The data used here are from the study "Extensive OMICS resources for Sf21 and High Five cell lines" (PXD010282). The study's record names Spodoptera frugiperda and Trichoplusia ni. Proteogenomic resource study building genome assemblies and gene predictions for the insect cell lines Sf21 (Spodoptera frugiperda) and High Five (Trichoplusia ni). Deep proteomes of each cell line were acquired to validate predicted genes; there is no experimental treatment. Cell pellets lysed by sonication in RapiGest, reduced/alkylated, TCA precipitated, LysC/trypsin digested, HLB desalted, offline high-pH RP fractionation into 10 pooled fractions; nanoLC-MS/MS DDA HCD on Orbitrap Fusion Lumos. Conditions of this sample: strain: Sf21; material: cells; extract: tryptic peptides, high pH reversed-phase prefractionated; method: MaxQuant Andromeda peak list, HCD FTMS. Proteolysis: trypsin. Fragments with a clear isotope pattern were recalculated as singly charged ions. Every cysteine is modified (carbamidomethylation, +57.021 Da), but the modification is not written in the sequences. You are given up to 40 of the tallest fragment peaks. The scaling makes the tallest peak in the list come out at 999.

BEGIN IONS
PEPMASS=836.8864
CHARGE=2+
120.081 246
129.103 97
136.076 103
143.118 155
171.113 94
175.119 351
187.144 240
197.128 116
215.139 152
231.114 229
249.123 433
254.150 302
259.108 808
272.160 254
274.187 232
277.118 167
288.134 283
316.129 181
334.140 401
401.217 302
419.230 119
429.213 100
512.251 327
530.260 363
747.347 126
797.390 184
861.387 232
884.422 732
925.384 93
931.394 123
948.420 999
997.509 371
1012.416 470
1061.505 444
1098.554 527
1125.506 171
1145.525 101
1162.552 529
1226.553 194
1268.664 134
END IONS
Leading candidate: EFGLTISNNM(+15.99)M(+15.99)EVR
Confidence: 0.99
Could also be: none
PTMs: oxidation on M10 and oxidation on M11 | Intensity explained: 63% | Bond coverage: 8 of 13
Identified fragments: 120.081 = immonium F; 175.119 = y1; 249.123 = a2; 254.150 = int(GLT-H2O); 259.108 = b2-H2O; 272.160 = int(GLT); 274.187 = y2; 277.118 = b2; 316.129 = b3-H2O; 334.140 = b3; 419.230 = int(FGLT); 429.213 = b4-H2O; 530.260 = b5-H2O; 747.347 = y6-CH4SO; 861.387 = y7-CH4SO; 925.384 = y7; 948.420 = y8-CH4SO; 1012.416 = y8; 1061.505 = y9-CH4SO; 1125.506 = y9; 1162.552 = y10-CH4SO; 1226.553 = y10